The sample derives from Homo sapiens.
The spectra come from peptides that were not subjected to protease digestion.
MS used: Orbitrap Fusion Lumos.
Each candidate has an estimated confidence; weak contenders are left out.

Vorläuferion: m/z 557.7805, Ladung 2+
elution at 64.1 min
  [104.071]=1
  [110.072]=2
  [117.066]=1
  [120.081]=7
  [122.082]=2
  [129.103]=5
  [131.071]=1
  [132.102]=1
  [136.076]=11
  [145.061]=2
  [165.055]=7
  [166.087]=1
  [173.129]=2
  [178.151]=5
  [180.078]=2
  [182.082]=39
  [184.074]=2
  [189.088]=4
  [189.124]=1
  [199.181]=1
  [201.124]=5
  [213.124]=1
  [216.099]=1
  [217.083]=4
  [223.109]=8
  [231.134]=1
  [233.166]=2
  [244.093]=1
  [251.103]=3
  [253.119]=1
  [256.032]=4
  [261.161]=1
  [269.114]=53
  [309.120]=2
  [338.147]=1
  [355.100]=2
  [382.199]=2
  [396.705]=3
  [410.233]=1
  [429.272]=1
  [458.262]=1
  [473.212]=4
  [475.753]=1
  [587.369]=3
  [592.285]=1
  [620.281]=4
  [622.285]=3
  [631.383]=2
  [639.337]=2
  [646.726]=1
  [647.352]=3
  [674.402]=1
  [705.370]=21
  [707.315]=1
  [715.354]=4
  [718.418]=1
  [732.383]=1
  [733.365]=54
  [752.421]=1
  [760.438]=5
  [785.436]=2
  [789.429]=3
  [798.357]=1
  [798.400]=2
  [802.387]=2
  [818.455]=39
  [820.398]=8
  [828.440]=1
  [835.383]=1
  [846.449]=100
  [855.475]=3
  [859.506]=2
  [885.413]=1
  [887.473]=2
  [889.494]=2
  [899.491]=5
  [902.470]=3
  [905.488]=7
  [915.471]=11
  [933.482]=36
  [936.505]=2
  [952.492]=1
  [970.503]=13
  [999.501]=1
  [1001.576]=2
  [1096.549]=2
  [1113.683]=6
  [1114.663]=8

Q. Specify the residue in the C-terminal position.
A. Tyrosine (Y)

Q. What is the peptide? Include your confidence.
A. GSDGRFLISY
Conf.: confident

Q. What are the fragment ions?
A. 182.082 -> y1; 269.114 -> y2; 382.199 -> y3; 855.475 -> y7; 970.503 -> y8; 145.061 -> b2; 473.212 -> b5; 620.281 -> b6; 733.365 -> b7; 846.449 -> b8; 933.482 -> b9; 251.103 -> y2-18; 952.492 -> y8-18; 715.354 -> b7-18; 828.440 -> b8-18; 915.471 -> b9-18; 117.066 -> a2; 592.285 -> a6; 705.370 -> a7; 818.455 -> a8; 905.488 -> a9; 173.129 -> IS-28 internal; 201.124 -> IS internal; 233.166 -> FL-28 internal; 261.161 -> FL internal; 120.081 -> imm. F; 136.076 -> imm. Y

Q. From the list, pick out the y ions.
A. y1, y2, y3, y7 and y8.

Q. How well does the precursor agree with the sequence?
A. The computed m/z is 557.7800; the error is therefore +0.9 ppm.

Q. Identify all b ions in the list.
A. b2, b5, b6, b7, b8 and b9.

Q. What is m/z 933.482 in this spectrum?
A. The peak at m/z 933.482 belongs to b9, i.e. the first 9 residues (GSDGRFLIS), charge 1+.